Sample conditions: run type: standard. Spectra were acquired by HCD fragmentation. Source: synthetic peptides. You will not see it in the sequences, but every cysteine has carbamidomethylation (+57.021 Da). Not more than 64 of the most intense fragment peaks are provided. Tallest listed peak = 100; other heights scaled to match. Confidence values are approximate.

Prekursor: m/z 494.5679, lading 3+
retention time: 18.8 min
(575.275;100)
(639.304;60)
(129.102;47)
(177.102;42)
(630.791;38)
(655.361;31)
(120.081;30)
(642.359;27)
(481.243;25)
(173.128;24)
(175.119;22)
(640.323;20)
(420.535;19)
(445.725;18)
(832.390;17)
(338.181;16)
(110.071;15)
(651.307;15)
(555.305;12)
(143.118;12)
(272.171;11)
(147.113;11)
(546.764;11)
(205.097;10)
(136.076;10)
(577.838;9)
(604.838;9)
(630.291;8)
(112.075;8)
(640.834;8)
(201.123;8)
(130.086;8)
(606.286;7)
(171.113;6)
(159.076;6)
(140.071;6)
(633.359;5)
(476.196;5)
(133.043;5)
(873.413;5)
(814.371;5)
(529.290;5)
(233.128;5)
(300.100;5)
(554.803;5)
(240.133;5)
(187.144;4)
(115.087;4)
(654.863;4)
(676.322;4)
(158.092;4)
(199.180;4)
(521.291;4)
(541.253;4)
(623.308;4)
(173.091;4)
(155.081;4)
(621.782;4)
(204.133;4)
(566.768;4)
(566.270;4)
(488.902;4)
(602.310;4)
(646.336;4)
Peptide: GFQGMAGARGTSGER
Confidence: 99%
Mods: none | Calculated mass: 1480.6841 Da | Cleavages seen: 7 of 14 | Observed mass: 1480.682 Da | Order taken from the database: G1-F2, G7-R9, G10-E14
Annotated peaks: Imm-F (120.081), y1-NH3 (158.092), int. GT (159.076), y1 (175.119), a2 (177.102), b2 (205.097), y9(2+) (445.725), y10(2+) (481.243), y11(2+) (546.764), y12-H2O(2+) (566.270), y12-H2O(2+) 13C (566.768), y12(2+) (575.275), y6 (606.286), y13-NH3(2+) (630.791), y13(2+) (639.304), y9-NH3 (873.413)